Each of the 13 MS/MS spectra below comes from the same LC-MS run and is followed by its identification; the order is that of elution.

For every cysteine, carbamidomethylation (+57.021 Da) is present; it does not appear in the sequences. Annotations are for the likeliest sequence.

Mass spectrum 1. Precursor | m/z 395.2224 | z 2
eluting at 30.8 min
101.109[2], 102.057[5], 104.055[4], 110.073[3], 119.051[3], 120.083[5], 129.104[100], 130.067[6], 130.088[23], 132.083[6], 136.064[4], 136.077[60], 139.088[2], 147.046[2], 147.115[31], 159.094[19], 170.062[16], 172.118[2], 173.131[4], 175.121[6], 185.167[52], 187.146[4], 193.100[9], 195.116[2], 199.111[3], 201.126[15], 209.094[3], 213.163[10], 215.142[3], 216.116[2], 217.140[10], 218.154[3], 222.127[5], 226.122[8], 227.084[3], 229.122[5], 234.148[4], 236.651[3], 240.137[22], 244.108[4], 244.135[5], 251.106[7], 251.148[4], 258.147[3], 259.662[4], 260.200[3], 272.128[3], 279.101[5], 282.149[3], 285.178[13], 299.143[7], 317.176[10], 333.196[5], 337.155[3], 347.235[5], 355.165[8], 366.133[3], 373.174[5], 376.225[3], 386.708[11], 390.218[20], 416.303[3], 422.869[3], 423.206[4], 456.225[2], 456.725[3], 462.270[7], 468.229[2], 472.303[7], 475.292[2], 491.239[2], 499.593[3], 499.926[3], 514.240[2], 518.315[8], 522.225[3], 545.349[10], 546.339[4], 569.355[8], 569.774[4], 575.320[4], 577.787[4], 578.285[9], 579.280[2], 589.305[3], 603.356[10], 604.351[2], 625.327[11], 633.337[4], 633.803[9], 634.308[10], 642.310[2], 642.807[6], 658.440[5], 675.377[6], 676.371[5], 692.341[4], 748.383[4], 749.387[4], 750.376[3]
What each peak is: 147.115 (y1+), 234.148 (y2+), 376.225 (y4+), 475.292 (y5+), 546.339 (y6+), 603.356 (y7+), 244.108 (b2+), 129.104 (y1-H2O+), 130.088 (y1-NH3+), 625.327 (b7-H2O+), 216.116 (a2+), 386.708 (prec-NH3++), 101.109 (imm. K), 159.094 (imm. W)
Rank 1: WGAVAASK (confidence 90%)
Protein match: LacI family DNA-binding transcriptional regulator (RAK27_03970, A0AAW9JN13)
Observed mass: 788.430 Da

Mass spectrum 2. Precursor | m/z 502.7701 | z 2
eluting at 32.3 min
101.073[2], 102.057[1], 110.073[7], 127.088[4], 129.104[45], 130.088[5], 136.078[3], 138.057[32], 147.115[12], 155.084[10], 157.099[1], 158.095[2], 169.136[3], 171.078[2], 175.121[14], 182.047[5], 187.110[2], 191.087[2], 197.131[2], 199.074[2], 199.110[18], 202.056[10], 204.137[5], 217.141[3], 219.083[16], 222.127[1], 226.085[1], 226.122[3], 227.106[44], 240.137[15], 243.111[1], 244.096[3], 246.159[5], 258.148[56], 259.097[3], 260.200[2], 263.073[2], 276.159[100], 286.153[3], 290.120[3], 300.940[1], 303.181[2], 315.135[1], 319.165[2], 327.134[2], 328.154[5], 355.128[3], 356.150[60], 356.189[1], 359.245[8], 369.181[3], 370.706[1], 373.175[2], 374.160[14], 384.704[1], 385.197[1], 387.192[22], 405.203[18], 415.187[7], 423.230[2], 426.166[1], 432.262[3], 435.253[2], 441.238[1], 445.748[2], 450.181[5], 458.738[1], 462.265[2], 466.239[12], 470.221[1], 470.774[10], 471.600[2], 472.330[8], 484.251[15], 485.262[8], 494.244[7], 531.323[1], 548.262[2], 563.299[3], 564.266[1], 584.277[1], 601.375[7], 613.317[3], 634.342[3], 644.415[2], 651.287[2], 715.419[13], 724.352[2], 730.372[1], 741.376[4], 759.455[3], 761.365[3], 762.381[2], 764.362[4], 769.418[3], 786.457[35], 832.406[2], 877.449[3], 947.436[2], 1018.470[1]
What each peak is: 175.121 (y1+), 246.159 (y2+), 359.245 (y3+), 472.330 (y4+), 601.375 (y5+), 715.419 (y6+), 786.457 (y7+), 219.083 (b2+), 290.120 (b3+), 158.095 (y1-NH3+), 458.738 (y8-NH3++), 155.084 (b2-CH4SO+), 226.122 (b3-CH4SO+), 741.376 (b7-H2O+), 191.087 (a2+), 102.057 (imm. E)
Rank 1: AM[Oxidation]ANEIIAR (confidence 99%)
Protein match: CamS family sex pheromone protein (RAK27_08380, A0AAW9K4Q2)
Observed mass: 1003.526 Da

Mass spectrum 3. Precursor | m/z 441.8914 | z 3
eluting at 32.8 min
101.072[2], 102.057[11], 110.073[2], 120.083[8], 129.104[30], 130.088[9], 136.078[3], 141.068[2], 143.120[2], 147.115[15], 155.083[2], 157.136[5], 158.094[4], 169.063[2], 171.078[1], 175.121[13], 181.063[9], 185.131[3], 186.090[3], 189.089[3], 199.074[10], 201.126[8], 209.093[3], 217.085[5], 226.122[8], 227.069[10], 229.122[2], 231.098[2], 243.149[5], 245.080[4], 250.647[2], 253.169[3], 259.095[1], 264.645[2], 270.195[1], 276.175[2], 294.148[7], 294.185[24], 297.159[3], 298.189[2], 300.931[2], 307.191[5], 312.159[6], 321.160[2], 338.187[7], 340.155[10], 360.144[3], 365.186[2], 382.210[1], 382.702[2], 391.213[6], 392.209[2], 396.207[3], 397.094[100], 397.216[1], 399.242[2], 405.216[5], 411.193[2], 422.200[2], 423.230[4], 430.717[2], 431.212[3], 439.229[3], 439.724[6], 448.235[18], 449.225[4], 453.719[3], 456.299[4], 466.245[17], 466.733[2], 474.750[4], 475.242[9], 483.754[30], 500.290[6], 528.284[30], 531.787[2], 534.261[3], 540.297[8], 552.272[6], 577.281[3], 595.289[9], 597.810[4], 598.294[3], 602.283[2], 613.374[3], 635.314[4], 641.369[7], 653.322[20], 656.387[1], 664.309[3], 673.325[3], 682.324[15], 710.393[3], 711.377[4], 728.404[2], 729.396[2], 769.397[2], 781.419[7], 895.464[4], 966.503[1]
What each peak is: 147.115 (y1+), 294.185 (y2+), 423.230 (y3+), 552.272 (y4+), 653.322 (y5+), 781.419 (y6+), 391.213 (y6++), 895.464 (y7+), 448.235 (y7++), 966.503 (y8+), 483.754 (y8++), 540.297 (y9++), 597.810 (y10++), 245.080 (b2+), 129.104 (y1-H2O+), 130.088 (y1-NH3+), 276.175 (y2-H2O+), 405.216 (y3-H2O+), 534.261 (y4-H2O+), 635.314 (y5-H2O+), 382.210 (y6-H2O++), 382.702 (y6-NH3++), 439.229 (y7-H2O++), 439.724 (y7-NH3++), 474.750 (y8-H2O++), 475.242 (y8-NH3++), 531.787 (y9-NH3++), 227.069 (b2-H2O+), 340.155 (b3-H2O+), 411.193 (b4-H2O+), 102.057 (a1+), 217.085 (a2+), 360.144 (int(TEE)), 120.083 (imm. F)
Rank 1: EDLANKTEEFK (confidence 99%)
Protein match: YtxH domain-containing protein (RAK27_06805, A0AAW9K207)
Observed mass: 1322.652 Da
Likely interfering peptide: LREEISEQYR, 3+, precursor 441.57. Ions: 175.121 (y1+), 270.195 (b2+), 338.187 (y2+), 399.242 (b3+), 466.245 (y3+), 528.284 (b4+), 595.289 (y4+), 641.369 (b5+), 682.324 (y5+), 728.404 (b6+)

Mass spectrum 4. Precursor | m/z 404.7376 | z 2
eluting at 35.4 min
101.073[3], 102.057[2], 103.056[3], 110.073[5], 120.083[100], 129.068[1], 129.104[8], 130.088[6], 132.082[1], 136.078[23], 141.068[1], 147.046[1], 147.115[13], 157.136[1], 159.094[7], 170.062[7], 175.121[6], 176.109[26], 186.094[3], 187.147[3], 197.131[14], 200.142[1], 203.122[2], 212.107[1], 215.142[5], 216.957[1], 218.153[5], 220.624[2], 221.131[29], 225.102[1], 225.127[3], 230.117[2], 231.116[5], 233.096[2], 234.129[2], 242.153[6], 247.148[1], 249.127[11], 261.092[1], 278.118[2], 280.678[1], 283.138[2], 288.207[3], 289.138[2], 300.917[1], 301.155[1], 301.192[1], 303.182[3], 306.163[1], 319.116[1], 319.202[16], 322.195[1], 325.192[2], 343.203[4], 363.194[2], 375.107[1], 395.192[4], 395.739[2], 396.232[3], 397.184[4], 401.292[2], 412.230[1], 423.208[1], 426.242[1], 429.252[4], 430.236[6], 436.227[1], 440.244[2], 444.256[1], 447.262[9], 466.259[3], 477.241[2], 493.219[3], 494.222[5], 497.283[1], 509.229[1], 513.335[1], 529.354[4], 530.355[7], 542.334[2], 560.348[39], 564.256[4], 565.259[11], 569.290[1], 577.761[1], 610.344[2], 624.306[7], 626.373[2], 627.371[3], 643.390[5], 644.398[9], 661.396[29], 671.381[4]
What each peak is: 147.115 (y1+), 218.153 (y2+), 319.202 (y3+), 447.262 (y4+), 560.348 (y5+), 280.678 (y5++), 661.396 (y6+), 249.127 (b2+), 129.104 (y1-H2O+), 130.088 (y1-NH3+), 200.142 (y2-H2O+), 301.192 (y3-H2O+), 429.252 (y4-H2O+), 430.236 (y4-NH3+), 542.334 (y5-H2O+), 643.390 (y6-H2O+), 322.195 (y6-H2O++), 231.116 (b2-H2O+), 221.131 (a2+), 187.147 (int(TL-CO)), 197.131 (int(TL-H2O)), 212.107 (int(QT-H2O)), 215.142 (int(TL)), 230.117 (int(QT)), 242.153 (int(LQ)), 301.155 (int(QTA)), 325.192 (int(TLQ-H2O)), 343.203 (int(TLQ)), 101.073 (imm. Q), 120.083 (imm. F)
Rank 1: FTLQTAK (confidence 99%)
Observed mass: 807.461 Da

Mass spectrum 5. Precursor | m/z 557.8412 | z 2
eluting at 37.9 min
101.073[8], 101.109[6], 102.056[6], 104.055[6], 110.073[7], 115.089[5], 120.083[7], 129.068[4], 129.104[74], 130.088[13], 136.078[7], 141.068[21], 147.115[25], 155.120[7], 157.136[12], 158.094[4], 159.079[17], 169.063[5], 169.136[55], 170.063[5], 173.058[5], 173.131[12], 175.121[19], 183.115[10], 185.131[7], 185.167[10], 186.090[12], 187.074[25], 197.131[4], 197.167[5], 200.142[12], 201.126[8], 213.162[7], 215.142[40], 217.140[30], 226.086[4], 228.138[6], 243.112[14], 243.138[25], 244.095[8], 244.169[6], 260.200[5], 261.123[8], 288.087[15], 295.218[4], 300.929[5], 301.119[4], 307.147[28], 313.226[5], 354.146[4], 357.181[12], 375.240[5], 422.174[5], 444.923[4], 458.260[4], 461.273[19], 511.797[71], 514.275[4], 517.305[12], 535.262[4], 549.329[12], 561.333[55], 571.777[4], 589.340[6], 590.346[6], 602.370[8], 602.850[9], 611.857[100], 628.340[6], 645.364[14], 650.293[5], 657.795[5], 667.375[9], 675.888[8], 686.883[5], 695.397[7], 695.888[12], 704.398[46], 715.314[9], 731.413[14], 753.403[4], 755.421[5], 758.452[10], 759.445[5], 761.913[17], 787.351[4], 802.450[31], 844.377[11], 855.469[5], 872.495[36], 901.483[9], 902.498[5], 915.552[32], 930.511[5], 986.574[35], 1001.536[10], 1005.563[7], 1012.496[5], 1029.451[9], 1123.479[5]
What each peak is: 175.121 (y1+), 375.240 (y3+), 602.370 (y5+), 731.413 (y6+), 802.450 (y7+), 986.574 (y9+), 200.142 (b2+), 313.226 (b3+), 158.094 (y1-NH3+), 183.115 (b2-NH3+), 295.218 (b3-H2O+), 101.109 (a1+), 549.329 (prec-NH3++), 102.056 (imm. E)
Rank 1: KALAENLSLR (confidence 90%)
Protein match: Fumarate hydratase class II (fumC, A0AAW9KD45)
Observed mass: 1113.668 Da
Likely interfering peptide: LENLQEQIK, 2+, precursor 557.82. Ions: 147.115 (y1+), 243.138 (b2+), 260.200 (y2+), 357.181 (b3+), 517.305 (y4+), 645.364 (y5+), 758.452 (y6+), 872.495 (y7+), 1001.536 (y8+)

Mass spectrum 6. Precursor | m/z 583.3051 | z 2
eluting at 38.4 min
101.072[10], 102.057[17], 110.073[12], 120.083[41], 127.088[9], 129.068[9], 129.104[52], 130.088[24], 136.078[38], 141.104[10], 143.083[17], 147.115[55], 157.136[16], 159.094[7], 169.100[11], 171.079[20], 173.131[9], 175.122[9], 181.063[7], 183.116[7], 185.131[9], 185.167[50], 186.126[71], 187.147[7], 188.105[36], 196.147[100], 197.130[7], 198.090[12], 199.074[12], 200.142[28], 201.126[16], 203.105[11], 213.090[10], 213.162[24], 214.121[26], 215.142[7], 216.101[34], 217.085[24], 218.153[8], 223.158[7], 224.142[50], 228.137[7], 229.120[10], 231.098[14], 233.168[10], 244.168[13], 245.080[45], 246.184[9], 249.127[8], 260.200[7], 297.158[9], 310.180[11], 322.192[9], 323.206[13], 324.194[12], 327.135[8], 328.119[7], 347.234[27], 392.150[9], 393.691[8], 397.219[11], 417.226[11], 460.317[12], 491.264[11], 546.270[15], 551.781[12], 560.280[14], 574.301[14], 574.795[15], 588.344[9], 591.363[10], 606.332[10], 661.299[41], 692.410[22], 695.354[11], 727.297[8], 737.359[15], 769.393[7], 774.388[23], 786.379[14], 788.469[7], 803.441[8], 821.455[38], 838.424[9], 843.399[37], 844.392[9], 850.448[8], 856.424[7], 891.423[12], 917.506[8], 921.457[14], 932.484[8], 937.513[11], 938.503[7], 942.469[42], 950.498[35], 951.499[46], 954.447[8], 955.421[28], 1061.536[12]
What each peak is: 147.115 (y1+), 246.184 (y2+), 347.234 (y3+), 460.317 (y4+), 591.363 (y5+), 692.410 (y6+), 821.455 (y7+), 950.498 (y8+), 216.101 (b2+), 129.104 (y1-H2O+), 130.088 (y1-NH3+), 803.441 (y7-H2O+), 932.484 (y8-H2O+), 198.090 (b2-H2O+), 199.074 (b2-NH3+), 327.135 (b3-H2O+), 328.119 (b3-NH3+), 188.105 (a2+), 102.057 (imm. E)
Rank 1: NTEETMITVK (confidence 90%)
Protein match: Siderophore ABC transporter substrate-binding protein (RAK27_16225, A0AAW9K2Z2)
Observed mass: 1164.596 Da

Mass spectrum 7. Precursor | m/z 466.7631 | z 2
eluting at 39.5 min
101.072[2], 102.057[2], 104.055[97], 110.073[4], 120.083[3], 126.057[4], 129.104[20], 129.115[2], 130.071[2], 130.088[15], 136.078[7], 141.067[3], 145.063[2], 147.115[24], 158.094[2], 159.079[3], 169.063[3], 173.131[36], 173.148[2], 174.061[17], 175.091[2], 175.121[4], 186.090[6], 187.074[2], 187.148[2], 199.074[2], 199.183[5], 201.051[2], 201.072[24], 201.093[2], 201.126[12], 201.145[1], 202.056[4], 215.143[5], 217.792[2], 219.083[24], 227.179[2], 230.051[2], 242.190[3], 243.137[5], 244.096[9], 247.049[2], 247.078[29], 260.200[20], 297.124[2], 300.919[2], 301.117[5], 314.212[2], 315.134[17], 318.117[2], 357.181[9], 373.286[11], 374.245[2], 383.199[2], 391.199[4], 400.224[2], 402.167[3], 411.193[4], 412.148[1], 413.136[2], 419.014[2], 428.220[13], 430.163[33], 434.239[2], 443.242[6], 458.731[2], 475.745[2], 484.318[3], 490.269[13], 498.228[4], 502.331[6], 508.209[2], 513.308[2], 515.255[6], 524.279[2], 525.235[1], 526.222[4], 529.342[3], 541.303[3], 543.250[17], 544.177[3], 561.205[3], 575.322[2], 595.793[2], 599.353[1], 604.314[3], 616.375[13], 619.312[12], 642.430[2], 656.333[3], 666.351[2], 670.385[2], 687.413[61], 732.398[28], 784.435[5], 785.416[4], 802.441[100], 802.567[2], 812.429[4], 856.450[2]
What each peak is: 175.121 (y1+), 391.199 (y3+), 490.269 (y4+), 619.312 (y5+), 732.398 (y6+), 201.126 (b2+), 314.212 (b3+), 158.094 (y1-NH3+), 173.131 (a2+), 102.057 (imm. E), 129.115 (imm. R)
Rank 1: SILEVSER (confidence 90%)
Observed mass: 931.512 Da
Likely interfering peptide: MDANEIIK, 2+, precursor 467.25. Ions: 147.115 (y1+), 247.078 (b2+), 260.200 (y2+), 318.117 (b3+), 373.286 (y3+), 502.331 (y4+), 561.205 (b5+), 616.375 (y5+), 687.413 (y6+), 802.441 (y7+)

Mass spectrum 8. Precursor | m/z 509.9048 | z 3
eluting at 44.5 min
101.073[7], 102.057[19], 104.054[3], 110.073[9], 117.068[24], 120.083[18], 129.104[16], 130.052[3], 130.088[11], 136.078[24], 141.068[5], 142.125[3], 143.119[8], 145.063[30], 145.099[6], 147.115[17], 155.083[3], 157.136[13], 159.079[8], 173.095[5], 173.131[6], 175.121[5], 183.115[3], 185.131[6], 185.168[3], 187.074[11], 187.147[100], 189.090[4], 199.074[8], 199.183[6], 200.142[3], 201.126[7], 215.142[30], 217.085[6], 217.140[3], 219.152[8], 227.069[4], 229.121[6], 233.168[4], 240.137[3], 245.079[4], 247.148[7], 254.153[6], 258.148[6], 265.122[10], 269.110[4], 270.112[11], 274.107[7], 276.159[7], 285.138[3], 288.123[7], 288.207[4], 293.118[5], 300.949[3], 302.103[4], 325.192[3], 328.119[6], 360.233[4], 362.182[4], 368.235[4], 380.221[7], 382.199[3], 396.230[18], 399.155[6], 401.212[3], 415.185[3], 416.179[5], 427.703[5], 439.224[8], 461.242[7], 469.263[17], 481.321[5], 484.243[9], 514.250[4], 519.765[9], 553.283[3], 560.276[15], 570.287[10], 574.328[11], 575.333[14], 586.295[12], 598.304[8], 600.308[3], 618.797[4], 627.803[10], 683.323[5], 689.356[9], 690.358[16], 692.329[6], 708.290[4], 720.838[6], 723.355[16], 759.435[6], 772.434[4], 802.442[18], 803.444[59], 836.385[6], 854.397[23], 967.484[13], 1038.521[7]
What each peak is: 147.115 (y1+), 276.159 (y2+), 439.224 (y3+), 586.295 (y4+), 723.355 (y5+), 362.182 (y5++), 854.397 (y6+), 427.703 (y6++), 967.484 (y7+), 484.243 (y7++), 1038.521 (y8+), 519.765 (y8++), 570.287 (y9++), 627.803 (y10++), 692.329 (y11++), 720.838 (y12++), 145.063 (b2+), 274.107 (b3+), 129.104 (y1-H2O+), 130.088 (y1-NH3+), 258.148 (y2-H2O+), 285.138 (y4-NH3++), 836.385 (y6-H2O+), 618.797 (y10-H2O++), 683.323 (y11-H2O++), 117.068 (a2+), 270.112 (int(DTA-H2O)), 288.123 (int(DTA)), 302.103 (int(GED)), 416.179 (int(MHF)), 102.057 (imm. E), 104.054 (imm. M), 110.073 (imm. H), 120.083 (imm. F), 136.078 (imm. Y)
Rank 1: SGEDTAIMHFYEK (confidence 99%)
Protein match: HD domain-containing protein (RAK27_16975, A0AAW9K828)
Observed mass: 1526.693 Da
Likely interfering peptide: TILDIGGAEK, 2+, precursor 508.79. Ions: 215.142 (b2+), 461.242 (y5+), 574.328 (y6+), 689.356 (y7+), 802.442 (y8+)

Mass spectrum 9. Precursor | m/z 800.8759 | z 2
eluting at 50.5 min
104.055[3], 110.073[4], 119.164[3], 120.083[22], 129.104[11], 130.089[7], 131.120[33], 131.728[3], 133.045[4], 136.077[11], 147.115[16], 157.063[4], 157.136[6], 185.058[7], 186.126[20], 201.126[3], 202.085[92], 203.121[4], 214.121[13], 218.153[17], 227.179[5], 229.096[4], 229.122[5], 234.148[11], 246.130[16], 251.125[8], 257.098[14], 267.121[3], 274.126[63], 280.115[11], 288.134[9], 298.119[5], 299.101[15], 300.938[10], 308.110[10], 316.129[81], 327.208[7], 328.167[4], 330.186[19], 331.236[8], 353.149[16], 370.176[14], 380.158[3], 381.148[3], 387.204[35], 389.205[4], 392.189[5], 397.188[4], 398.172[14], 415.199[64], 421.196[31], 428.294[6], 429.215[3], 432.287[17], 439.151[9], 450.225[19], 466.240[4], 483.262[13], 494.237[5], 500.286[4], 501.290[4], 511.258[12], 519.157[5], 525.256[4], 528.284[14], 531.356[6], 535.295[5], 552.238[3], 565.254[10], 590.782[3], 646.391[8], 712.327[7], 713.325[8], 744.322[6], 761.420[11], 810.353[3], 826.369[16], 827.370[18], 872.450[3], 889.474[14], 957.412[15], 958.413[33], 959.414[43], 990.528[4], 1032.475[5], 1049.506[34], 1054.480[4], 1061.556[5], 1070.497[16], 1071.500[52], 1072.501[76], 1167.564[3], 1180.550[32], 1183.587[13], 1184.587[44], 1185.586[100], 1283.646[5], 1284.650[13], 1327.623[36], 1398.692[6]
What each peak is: 147.115 (y1+), 218.153 (y2+), 331.236 (y3+), 432.287 (y4+), 531.356 (y5+), 646.391 (y6+), 761.420 (y7+), 889.474 (y8+), 1049.506 (y9+), 525.256 (y9++), 1180.550 (y10+), 590.782 (y10++), 1327.623 (y11+), 274.126 (b2+), 421.196 (b3+), 552.238 (b4+), 129.104 (y1-H2O+), 130.089 (y1-NH3+), 201.126 (y2-NH3+), 872.450 (y8-NH3+), 1032.475 (y9-NH3+), 246.130 (a2+), 439.151 (int(CFM)), 519.157 (int(CQDD)), 104.055 (imm. M), 120.083 (imm. F), 133.045 (imm. C(cam))
Rank 1: LCFMCQDDVTLAK (confidence 99%)
Protein match: Septation ring formation regulator EzrA (ezrA, A0AAW9JUH8)
Observed mass: 1599.737 Da
Likely interfering peptide: SNNVIIMNFDSESK, 2+, precursor 799.39. Ions: 202.085 (b2+), 234.148 (y2+), 316.129 (b3+), 415.199 (b4+), 450.225 (y4+), 528.284 (b5+), 565.254 (y5+), 712.327 (y6+), 826.369 (y7+), 957.412 (y8+), 1070.497 (y9+), 1183.587 (y10+)

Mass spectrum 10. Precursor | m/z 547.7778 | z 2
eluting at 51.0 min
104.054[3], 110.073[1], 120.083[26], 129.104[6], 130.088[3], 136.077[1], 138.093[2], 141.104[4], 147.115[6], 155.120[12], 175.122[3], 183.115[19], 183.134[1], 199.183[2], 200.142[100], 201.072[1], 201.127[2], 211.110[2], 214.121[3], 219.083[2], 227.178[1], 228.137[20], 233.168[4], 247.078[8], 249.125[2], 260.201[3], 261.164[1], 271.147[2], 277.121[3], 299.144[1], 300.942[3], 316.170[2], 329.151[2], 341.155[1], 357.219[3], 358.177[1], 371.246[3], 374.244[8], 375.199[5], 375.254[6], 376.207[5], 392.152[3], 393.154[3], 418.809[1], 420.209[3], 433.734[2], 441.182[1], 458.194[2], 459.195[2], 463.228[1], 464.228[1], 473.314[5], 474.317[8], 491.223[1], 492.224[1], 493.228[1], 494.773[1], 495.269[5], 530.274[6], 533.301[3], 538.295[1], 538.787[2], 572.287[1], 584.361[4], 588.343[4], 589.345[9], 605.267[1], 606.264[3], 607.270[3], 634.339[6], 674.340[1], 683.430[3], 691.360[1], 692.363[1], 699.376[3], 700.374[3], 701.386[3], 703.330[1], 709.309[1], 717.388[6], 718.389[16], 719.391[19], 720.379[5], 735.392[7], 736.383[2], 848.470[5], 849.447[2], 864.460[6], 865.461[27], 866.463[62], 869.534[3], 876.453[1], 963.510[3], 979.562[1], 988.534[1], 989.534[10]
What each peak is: 175.122 (y1+), 420.209 (y3+), 634.339 (y5+), 735.392 (y6+), 848.470 (y7+), 963.510 (y8+), 247.078 (b2+), 717.388 (y6-H2O+), 219.083 (a2+), 104.054 (imm. M)
Rank 1: MDLTTIMNR (confidence 90%)
Protein match: DNA alkylation repair protein (RAK27_04515, A0AAW9K033)
Observed mass: 1093.541 Da
Likely interfering peptide: NLFEDVNIK, 2+, precursor 546.30. Ions: 147.115 (y1+), 228.137 (b2+), 260.201 (y2+), 374.244 (y3+), 473.314 (y4+), 588.343 (y5+), 864.460 (y7+)

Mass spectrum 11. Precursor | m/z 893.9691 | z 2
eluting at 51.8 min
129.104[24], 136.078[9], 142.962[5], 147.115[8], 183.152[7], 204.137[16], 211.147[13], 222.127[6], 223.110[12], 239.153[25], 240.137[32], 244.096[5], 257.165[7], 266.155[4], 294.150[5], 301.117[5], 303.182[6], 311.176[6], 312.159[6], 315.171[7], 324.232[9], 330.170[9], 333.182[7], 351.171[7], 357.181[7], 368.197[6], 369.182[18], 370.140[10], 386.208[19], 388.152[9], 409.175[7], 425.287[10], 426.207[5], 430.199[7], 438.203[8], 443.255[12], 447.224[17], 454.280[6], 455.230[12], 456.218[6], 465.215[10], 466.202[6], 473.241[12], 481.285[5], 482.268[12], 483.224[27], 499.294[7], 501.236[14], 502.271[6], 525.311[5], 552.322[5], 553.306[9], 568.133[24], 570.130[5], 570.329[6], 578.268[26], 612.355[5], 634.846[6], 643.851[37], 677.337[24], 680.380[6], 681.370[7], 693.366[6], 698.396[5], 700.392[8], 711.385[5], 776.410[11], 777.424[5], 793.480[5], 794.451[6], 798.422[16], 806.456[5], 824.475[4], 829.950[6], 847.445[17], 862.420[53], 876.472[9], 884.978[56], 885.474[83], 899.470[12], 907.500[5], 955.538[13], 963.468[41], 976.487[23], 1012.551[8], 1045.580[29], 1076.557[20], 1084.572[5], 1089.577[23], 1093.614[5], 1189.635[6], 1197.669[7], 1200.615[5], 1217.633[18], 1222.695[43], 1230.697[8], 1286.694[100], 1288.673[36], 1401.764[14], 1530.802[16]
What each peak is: 303.182 (y3+), 862.420 (y8+), 963.468 (y9+), 1076.557 (y10+), 1189.635 (y11+), 1286.694 (y12+), 643.851 (y12++), 700.392 (y13++), 244.096 (b3+), 301.117 (b4+), 388.152 (b5+), 501.236 (b6+), 798.422 (y8-CH4SO+), 899.470 (y9-CH4SO+), 1012.551 (y10-CH4SO+), 1222.695 (y12-CH4SO+), 634.846 (y12-H2O++), 370.140 (b5-H2O+), 483.224 (b6-H2O+), 693.366 (b8-H2O+), 806.456 (b9-H2O+), 907.500 (b10-H2O+), 473.241 (a6+), 324.232 (int(LPL)), 357.181 (int(EVAG))
Rank 1: GADGSLPLLTPM[Oxidation]SEVAGR (confidence 99%)
Protein match: Alanine dehydrogenase (ald, A0AAW9JKQ8)
Observed mass: 1785.924 Da
Likely interfering peptide: QKEIAQLEAVVMNEGK, 2+, precursor 893.98. Ions: 147.115 (y1+), 204.137 (y2+), 257.165 (b2+), 333.182 (y3+), 386.208 (b3+), 447.224 (y4+), 499.294 (b4+), 570.329 (b5+), 578.268 (y5+), 677.337 (y6+), 698.396 (b6+), 776.410 (y7+), 847.445 (y8+), 976.487 (y9+), 1089.577 (y10+), 1217.633 (y11+), 1288.673 (y12+), 1401.764 (y13+), 1530.802 (y14+)

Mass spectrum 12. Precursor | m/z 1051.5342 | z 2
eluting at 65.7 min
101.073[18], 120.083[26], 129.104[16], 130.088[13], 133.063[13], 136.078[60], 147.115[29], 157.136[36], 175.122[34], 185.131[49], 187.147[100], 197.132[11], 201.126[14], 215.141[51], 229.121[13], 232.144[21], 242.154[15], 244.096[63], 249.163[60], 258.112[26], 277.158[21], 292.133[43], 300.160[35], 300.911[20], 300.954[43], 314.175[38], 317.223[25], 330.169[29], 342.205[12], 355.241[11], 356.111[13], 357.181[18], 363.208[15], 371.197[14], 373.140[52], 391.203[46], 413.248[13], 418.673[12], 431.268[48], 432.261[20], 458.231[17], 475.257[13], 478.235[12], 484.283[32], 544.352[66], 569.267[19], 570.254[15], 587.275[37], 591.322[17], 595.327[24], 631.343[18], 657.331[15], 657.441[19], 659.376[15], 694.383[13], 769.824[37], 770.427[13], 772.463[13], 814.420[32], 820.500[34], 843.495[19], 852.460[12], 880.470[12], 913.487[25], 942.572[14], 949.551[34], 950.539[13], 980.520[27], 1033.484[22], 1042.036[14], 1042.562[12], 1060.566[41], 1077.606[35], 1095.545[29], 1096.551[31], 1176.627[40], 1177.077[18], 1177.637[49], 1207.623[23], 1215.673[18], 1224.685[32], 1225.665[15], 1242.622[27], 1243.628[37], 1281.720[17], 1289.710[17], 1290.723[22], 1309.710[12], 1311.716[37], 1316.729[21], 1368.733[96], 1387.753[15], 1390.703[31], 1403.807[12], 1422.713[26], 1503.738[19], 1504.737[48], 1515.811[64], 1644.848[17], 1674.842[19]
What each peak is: 147.115 (y1+), 317.223 (y3+), 431.268 (y4+), 544.352 (y5+), 657.441 (y6+), 820.500 (y7+), 949.551 (y8+), 1077.606 (y9+), 1224.685 (y10+), 1311.716 (y11+), 1368.733 (y12+), 1515.811 (y13+), 1644.848 (y14+), 215.141 (b2+), 330.169 (b3+), 458.231 (b4+), 587.275 (b5+), 129.104 (y1-H2O+), 130.088 (y1-NH3+), 814.420 (y14-NH3++), 197.132 (b2-H2O+), 569.267 (b5-H2O+), 570.254 (b5-NH3+), 187.147 (a2+), 357.181 (int(IDQ)), 373.140 (int(DQE)), 101.073 (imm. Q), 120.083 (imm. F), 136.078 (imm. Y)
Rank 1: TIDQEFGSFQEYILNGLK (confidence 90%)
Protein match: Tyrosine-protein phosphatase (RAK27_10995, A0AAW9K7F6)
Observed mass: 2101.054 Da
Likely interfering peptide: GAYVISPQAGEKPAGILIATGSEVALAIEAQK, 3+, precursor 1051.59. Ions: 292.133 (b3+), 391.203 (b4+), 475.257 (y4+), 591.322 (b6+), 772.463 (y7+), 942.572 (y9+), 1215.673 (y12+), 1316.729 (y13+)

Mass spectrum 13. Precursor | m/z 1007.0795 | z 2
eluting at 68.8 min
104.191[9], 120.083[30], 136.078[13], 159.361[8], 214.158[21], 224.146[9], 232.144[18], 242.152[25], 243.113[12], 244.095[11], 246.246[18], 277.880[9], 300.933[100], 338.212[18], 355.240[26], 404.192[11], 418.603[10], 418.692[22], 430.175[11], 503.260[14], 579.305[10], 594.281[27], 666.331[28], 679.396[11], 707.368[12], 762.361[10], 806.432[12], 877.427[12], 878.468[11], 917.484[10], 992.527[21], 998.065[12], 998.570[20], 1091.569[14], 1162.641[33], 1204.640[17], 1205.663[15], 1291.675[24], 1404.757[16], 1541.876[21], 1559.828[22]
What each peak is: 594.281 (y6+), 707.368 (y7+), 806.432 (y8+), 1091.569 (y11+), 1204.640 (y12+), 1559.828 (y15+), 242.152 (b2+), 355.240 (b3+), 224.146 (b2-H2O+), 338.212 (b3-NH3+), 679.396 (b6-NH3+), 214.158 (a2+), 998.065 (prec-H2O++), 998.570 (prec-NH3++)
Rank 1: QILVNQILDAVVLGSESSK (confidence 90%)
Protein match: DNA polymerase III subunit alpha (dnaE, A0AAW9JV80)
Observed mass: 2012.144 Da
Likely interfering peptide: ENFGYLEGINLVYVGDGR, 2+, precursor 1008.01. Ions: 232.144 (y2+), 244.095 (b2+), 404.192 (y4+), 503.260 (y5+), 666.331 (y6+), 992.527 (y9+), 1291.675 (y12+), 1404.757 (y13+)

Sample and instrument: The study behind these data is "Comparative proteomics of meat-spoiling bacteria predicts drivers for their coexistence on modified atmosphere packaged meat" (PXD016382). Sample details: material: bacterial cells; medium: meat simulation medium; time: exponential growth phase. Protease: trypsin. Data were collected with HCD fragmentation on Q Exactive HF-X.